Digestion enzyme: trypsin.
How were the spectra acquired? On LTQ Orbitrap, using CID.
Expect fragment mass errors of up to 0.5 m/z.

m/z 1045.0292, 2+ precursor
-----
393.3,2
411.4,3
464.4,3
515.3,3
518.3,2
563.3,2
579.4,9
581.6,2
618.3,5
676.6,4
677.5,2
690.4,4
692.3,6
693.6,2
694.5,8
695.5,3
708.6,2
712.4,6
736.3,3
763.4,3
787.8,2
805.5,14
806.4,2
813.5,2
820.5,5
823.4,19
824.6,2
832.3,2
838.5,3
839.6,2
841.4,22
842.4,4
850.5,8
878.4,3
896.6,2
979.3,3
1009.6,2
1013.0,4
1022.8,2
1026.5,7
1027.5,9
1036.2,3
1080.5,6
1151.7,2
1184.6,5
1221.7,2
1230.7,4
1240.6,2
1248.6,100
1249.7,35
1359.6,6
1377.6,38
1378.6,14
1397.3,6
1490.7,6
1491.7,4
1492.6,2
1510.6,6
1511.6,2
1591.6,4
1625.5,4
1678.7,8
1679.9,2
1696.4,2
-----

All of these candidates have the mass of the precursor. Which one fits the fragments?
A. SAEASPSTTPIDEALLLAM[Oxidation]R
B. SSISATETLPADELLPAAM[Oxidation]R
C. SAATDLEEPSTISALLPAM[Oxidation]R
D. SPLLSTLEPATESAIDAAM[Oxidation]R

D, i.e. SPLLSTLEPATESAIDAAM[Oxidation]R. Matched b and y fragment ions: 3 for A, 6 for B, 3 for C and 24 for D.

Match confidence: 99%
Peaks accounted for:
b4: 411.4
y5: 579.4
y6: 692.3
b7-H2O: 694.5
b7-H2O 13C: 695.5
b7: 712.4
y7: 763.4
a8: 813.5
b8-H2O: 823.4
b8-H2O 13C: 824.6
y8-H2O: 832.3
b8: 841.4
b8 13C: 842.4
y8: 850.5
y17²⁺: 896.6
y9: 979.3
b10: 1009.6
precursor-H2O²⁺: 1036.2
y10: 1080.5
b12-H2O: 1221.7
y12: 1248.6
y12 13C: 1249.7
y13-H2O: 1359.6
y13: 1377.6
y13 13C: 1378.6
y14: 1490.7
y14 13C: 1491.7
y15: 1591.6